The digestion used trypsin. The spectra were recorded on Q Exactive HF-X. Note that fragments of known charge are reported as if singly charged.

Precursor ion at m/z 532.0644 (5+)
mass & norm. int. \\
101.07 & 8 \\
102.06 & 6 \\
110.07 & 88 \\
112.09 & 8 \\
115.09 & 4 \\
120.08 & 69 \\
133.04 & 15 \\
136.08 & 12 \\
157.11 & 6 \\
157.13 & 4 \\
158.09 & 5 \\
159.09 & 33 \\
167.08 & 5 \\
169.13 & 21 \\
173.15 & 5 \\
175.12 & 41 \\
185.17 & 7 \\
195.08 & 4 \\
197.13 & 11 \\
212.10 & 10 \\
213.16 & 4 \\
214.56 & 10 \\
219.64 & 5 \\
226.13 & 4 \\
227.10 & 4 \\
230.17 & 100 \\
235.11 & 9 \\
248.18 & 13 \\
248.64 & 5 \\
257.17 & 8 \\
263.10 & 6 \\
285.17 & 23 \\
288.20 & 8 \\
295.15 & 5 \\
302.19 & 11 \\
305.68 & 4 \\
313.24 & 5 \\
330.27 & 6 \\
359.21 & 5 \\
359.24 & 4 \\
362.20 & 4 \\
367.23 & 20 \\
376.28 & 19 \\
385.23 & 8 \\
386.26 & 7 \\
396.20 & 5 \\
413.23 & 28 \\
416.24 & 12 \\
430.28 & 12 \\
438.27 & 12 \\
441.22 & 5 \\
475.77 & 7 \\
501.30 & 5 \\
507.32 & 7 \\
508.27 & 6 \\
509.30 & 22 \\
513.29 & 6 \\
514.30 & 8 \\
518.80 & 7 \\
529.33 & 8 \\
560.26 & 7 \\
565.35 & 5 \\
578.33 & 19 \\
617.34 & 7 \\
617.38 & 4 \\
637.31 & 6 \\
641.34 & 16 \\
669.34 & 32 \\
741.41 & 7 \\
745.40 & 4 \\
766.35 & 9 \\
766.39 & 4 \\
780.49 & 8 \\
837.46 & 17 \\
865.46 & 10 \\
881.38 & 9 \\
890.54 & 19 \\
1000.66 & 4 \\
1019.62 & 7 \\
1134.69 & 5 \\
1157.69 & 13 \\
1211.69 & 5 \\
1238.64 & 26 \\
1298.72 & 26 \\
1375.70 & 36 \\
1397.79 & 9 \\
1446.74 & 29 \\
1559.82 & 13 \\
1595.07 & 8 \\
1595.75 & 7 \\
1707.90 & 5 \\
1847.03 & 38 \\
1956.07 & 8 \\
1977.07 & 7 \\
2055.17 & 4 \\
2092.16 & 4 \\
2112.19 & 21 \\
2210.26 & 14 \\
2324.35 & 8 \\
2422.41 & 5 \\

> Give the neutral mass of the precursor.
2655.286 Da, found by subtracting 1.00728 from the m/z and multiplying the difference by 5.

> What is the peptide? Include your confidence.
RQQM[Oxidation]QDFFLAHK[TMT6plex]DEEWFR - 0.99

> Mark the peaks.
101.07 -> imm. Q, 102.06 -> imm. E, 110.07 -> imm. H, 112.09 -> imm. R-NH3, 120.08 -> imm. F, 157.11 -> y1-H2O, 158.09 -> y1-NH3, 159.09 -> imm. W, 175.12 -> y1, 230.17 -> intact tag, 257.17 -> a2, 285.17 -> b2, 385.23 -> a3, 396.20 -> b3-NH3, 413.23 -> b3, 508.27 -> y3, 560.26 -> b4, 637.31 -> y4, 766.35 -> y5, 881.38 -> y6, 1238.64 -> y7, 1375.70 -> y8, 1446.74 -> y9, 1559.82 -> y10

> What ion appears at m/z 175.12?
It is y1 at m/z 175.12: the last residue (R), charge 1+.

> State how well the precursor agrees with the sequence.
The computed m/z is 532.0644; the error is therefore 0.0 ppm.